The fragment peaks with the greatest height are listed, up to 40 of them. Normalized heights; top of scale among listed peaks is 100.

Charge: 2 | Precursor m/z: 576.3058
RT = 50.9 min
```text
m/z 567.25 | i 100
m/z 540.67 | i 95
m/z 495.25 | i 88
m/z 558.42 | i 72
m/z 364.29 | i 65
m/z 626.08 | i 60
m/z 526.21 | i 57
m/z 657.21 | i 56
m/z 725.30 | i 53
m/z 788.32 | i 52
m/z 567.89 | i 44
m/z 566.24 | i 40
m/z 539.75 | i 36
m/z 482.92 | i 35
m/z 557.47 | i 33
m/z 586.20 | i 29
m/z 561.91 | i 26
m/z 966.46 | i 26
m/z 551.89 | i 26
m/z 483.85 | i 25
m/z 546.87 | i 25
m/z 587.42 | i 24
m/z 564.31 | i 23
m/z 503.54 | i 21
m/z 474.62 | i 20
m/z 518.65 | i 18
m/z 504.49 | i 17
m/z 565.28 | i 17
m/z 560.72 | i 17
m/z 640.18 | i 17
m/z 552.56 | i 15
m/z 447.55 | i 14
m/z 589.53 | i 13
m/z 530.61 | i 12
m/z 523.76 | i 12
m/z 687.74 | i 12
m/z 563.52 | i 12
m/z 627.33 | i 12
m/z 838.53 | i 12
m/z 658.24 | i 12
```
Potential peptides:
1. GQQLVMMPNK[Label:13C(6)] | 99%
Modifications: a heavy SILAC label on K10 | Chemical formula: C42[13C]6H84N14O14S2 | Calculated mass: 1150.5934 Da | Cleavages seen: 6 of 9 | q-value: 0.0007
Fragment ions:
```text
m/z 567.25 | i 100 | ann prec-18^2
m/z 540.67 | i 95 | ann none
m/z 495.25 | i 88 | ann y4
m/z 558.42 | i 72 | ann none
m/z 364.29 | i 65 | ann y3
m/z 626.08 | i 60 | ann y5
m/z 526.21 | i 57 | ann b5
m/z 657.21 | i 56 | ann b6
m/z 725.30 | i 53 | ann y6
m/z 788.32 | i 52 | ann b7
m/z 567.89 | i 44 | ann none
m/z 566.24 | i 40 | ann none
m/z 539.75 | i 36 | ann none
m/z 482.92 | i 35 | ann none
m/z 557.47 | i 33 | ann none
m/z 586.20 | i 29 | ann none
m/z 561.91 | i 26 | ann none
m/z 966.46 | i 26 | ann y8
m/z 551.89 | i 26 | ann none
m/z 483.85 | i 25 | ann none
m/z 546.87 | i 25 | ann none
m/z 587.42 | i 24 | ann none
m/z 564.31 | i 23 | ann none
m/z 503.54 | i 21 | ann none
m/z 474.62 | i 20 | ann none
m/z 518.65 | i 18 | ann none
m/z 504.49 | i 17 | ann none
m/z 565.28 | i 17 | ann none
m/z 560.72 | i 17 | ann none
m/z 640.18 | i 17 | ann b6-17
m/z 552.56 | i 15 | ann none
m/z 447.55 | i 14 | ann none
m/z 589.53 | i 13 | ann none
m/z 530.61 | i 12 | ann none
m/z 523.76 | i 12 | ann none
m/z 687.74 | i 12 | ann none
m/z 563.52 | i 12 | ann none
m/z 627.33 | i 12 | ann none
m/z 838.53 | i 12 | ann y7
m/z 658.24 | i 12 | ann b6+i
```

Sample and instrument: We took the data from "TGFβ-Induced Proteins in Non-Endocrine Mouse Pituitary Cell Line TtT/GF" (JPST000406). Species sampled: Mus musculus. The sample: strain: TtT/GF; material: cultured cells; silac mix: vehicle (light) and SB431542 TGFβ receptor I inhibitor (heavy); fraction: fraction 24. Peptides were produced with trypsin as the protease. Which instrument? LTQ Orbitrap. Expect fragment mass errors of up to 0.5 m/z.